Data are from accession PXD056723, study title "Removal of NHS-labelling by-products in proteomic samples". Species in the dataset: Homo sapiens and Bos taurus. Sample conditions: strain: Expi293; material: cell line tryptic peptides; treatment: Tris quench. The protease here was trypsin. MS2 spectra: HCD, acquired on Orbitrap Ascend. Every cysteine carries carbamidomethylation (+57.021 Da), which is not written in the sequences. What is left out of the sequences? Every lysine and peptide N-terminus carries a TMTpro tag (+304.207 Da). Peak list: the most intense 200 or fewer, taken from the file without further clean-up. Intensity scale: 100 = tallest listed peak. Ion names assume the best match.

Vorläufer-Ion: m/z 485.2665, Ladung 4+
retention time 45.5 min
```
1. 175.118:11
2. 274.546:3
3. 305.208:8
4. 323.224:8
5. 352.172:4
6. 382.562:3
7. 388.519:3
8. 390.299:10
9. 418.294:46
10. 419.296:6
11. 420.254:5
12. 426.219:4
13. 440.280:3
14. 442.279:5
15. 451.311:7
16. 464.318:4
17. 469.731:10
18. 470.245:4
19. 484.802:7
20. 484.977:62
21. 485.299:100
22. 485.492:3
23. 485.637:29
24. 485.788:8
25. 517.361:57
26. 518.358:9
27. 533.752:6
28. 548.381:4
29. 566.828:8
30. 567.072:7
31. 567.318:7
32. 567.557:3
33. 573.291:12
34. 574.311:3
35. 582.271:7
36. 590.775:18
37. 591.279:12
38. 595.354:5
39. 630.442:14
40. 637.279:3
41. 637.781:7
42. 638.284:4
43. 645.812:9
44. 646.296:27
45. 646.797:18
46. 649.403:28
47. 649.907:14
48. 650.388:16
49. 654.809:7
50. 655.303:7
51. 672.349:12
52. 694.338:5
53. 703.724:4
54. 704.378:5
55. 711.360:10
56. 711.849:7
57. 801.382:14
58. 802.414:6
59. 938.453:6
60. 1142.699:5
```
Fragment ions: 175.118 (y1 +R) | 426.219 (y3 +NH) | 573.291 (y4 +F) | 672.349 (y5 +V) | 801.382 (y6 +E) | 938.453 (y7 +H) | 469.731 (y7 2+) | 533.752 (y9 2+ +GA) | 590.775 (y10 2+ +N) | 654.809 (y11 2+ +Q) | 711.360 (y12 2+ +L) | 418.294 (b1 +I) | 517.361 (b2 +V) | 630.442 (b3 +L) | 582.271 (y10-NH3 2+) | 645.812 (y11-H2O 2+) | 646.296 (y11-NH3 2+) | 390.299 (a1) | 419.296 (b1 13C) | 591.279 (y10 2+ 13C) | 646.797 (y11-NH3 2+ 13C)
ID: IVLQNGAHEVFNHR - very strong, 99%
Mass error: -9.6 ppm; Bond coverage: 11 of 13; Source protein: Quinone oxidoreductase (CRYZ, Q08257); Residues: 188-201; Precursor neutral mass: 1937.037 Da; Residues whose order the peaks leave open: G6-A7, N12-H13